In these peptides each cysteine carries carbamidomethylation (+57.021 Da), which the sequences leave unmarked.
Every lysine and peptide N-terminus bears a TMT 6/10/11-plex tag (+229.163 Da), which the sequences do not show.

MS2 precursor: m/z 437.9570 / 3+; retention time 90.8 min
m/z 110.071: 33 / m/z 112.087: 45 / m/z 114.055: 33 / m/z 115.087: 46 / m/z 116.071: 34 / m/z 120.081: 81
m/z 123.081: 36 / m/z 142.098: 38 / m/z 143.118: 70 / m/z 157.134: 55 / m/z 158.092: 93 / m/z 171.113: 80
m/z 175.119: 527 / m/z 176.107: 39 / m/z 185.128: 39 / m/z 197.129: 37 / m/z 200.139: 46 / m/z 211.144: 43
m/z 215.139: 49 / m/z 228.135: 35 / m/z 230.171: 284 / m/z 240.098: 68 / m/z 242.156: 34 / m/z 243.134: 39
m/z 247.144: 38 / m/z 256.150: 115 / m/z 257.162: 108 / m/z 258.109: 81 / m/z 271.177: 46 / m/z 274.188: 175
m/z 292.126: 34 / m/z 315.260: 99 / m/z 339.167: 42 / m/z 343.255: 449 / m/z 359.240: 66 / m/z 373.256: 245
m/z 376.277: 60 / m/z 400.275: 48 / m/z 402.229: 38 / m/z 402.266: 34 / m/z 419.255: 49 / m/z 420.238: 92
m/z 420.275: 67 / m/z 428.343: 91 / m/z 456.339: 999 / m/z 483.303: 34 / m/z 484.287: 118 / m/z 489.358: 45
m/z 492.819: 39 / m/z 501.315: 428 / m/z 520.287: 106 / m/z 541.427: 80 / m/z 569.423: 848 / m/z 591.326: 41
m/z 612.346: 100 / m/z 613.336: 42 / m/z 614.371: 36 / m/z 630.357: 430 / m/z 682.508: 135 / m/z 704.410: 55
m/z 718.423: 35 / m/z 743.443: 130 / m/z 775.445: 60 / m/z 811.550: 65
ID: LLLLEQVVR
Posterior probability: 99%
Mods: only the fixed ones
Monoisotopic mass: 1310.8489 Da
Intensity explained: 76%
Backbone bonds with an ion: 8 of 8
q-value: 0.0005
Measured neutral mass: 1310.849 Da
Residues the ladder does not order: none
Matched peaks:
* 175.119 = y1
* 274.188 = y2
* 373.256 = y3
* 501.315 = y4
* 630.357 = y5
* 743.443 = y6
* 343.255 = b1
* 456.339 = b2
* 569.423 = b3
* 682.508 = b4
* 811.550 = b5
* 158.092 = y1-NH3
* 257.162 = y2-NH3
* 483.303 = y4-H2O
* 484.287 = y4-NH3
* 612.346 = y5-H2O
* 613.336 = y5-NH3
* 315.260 = a1
* 428.343 = a2
* 541.427 = a3
* 200.139 = internal QV-CO
* 215.139 = internal LE-CO
* 228.135 = internal QV
* 240.098 = internal EQ-H2O
* 243.134 = internal LE
* 258.109 = internal EQ
* 112.087 = Imm-R-NH3
* 230.171 = cleaved tag

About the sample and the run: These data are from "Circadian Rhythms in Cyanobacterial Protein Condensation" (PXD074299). Derived from Synechococcus elongatus PCC 7942 = FACHB-805. Conditions of this sample: strain: PCC 7942; time: dusk; extract: insoluble pellet fraction. For digestion, trypsin was used. How were the spectra acquired? On Orbitrap Fusion Lumos, using HCD.